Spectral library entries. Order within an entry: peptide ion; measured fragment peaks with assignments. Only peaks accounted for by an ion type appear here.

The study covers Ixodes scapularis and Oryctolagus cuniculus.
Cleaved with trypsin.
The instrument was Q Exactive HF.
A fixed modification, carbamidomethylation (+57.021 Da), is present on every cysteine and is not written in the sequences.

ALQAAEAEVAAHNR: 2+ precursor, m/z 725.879
101.072, 65.9 [imm(Q)]
143.083, 9.2 [internal-AA]
157.135, 57.8 [a2]
175.120, 24.6 [y1]
185.130, 45.0 [b2]
200.104, 24.3 [internal-QA]
201.088, 21.2 [internal-AE]
242.152, 17.4 [internal-LQ]
254.115, 11.0 [internal-AAE-H2O]
271.142, 17.2 [internal-QAA]
272.124, 20.8 [internal-AAE]
289.164, 25.9 [y2]
313.189, 70.5 [b3]
384.227, 40.2 [b4]
426.224, 34.0 [y3]
455.263, 18.2 [b5]
497.262, 57.5 [y4]
568.299, 81.9 [y5]
569.787, 10.9 [y11++]
584.310, 11.8 [b6]
624.812, 26.1 [y12-H2O++]
625.308, 37.5 [y12-NH3++]
633.815, 15.3 [y12++]
667.368, 63.3 [y6]
796.411, 69.8 [y7]
867.449, 100.0 [y8]
978.483, 11.1 [y9-H2O]
996.493, 87.2 [y9]
1067.531, 79.1 [y10]
1138.567, 67.4 [y11]
Confidence: 0.99

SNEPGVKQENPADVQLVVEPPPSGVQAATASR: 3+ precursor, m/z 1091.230
228.135, 2.0 [internal-VQ]
284.126, 7.3 [internal-EPG]
331.127, 4.0 [b3]
341.221, 3.6 [internal-VQL]
383.196, 2.9 [internal-EPGV]
434.237, 2.3 [y4]
500.250, 1.9 [internal-KQEN]
505.275, 2.2 [y5]
511.255, 3.1 [internal-PADVQ]
522.781, 5.3 [y11++]
571.306, 18.7 [y12++]
576.312, 4.2 [y6]
584.270, 3.8 [b6]
619.832, 39.7 [y13++]
624.338, 3.7 [internal-PADVQL]
639.349, 2.8 [internal-PGVKQE]
683.821, 2.4 [b13++]
704.372, 4.2 [y7]
733.356, 4.5 [b14++]
788.876, 2.3 [b15-NH3++]
797.385, 4.4 [b15++]
845.419, 4.8 [b16-NH3++]
853.929, 7.6 [b16++]
860.469, 3.2 [y9]
894.950, 3.2 [b17-NH3++]
903.465, 2.9 [b17++]
903.961, 4.2 [b17++ iso1]
947.493, 3.7 [y10]
969.471, 2.9 [b9]
1044.550, 13.3 [y11]
1066.503, 2.2 [b10-NH3]
1083.515, 8.9 [b10]
1141.604, 10.9 [y12]
1220.643, 1.9 [y13-H2O]
1221.635, 3.1 [y13-NH3]
1238.658, 100.0 [y13]
1349.684, 3.1 [y14-H2O]
1366.626, 3.2 [b13]
1367.696, 13.0 [y14]
1465.707, 2.8 [b14]
1466.759, 10.0 [y15]
1565.864, 2.9 [y16]
2034.044, 2.6 [b19]
Confidence: 0.99

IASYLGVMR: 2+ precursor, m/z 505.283
72.082, 13.3 [imm(V)]
86.097, 100.0 [imm(L/I)]
104.054, 3.1 [imm(M)]
129.103, 7.0 [internal-GV-CO]
136.077, 15.0 [imm(Y)]
141.067, 2.2 [internal-AS-H2O]
143.119, 2.9 [internal-LG-CO]
157.098, 37.5 [internal-GV]
157.135, 37.4 [a2]
159.077, 4.3 [internal-AS]
171.114, 1.8 [internal-LG]
175.120, 10.7 [y1]
185.130, 24.2 [b2]
223.109, 9.5 [internal-SY-CO]
251.104, 5.8 [internal-SY]
254.152, 3.0 [b3-H2O]
272.160, 4.3 [b3]
306.161, 2.1 [y2]
462.253, 16.0 [y4]
575.338, 8.1 [y5]
738.403, 2.3 [y6]
825.438, 5.1 [y7]
Confidence: 0.99

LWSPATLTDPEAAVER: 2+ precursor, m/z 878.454
175.120, 23.9 [y1]
270.146, 21.9 [internal-PAT]
300.172, 11.3 [b2]
474.273, 20.1 [y4]
676.351, 11.2 [y13-H2O++]
685.349, 13.5 [y13++]
771.406, 100.0 [y7]
886.416, 30.9 [y8]
987.485, 41.1 [y9]
1100.570, 16.4 [y10]
1201.615, 26.6 [y11]
1369.699, 16.2 [y13]
Confidence: 0.99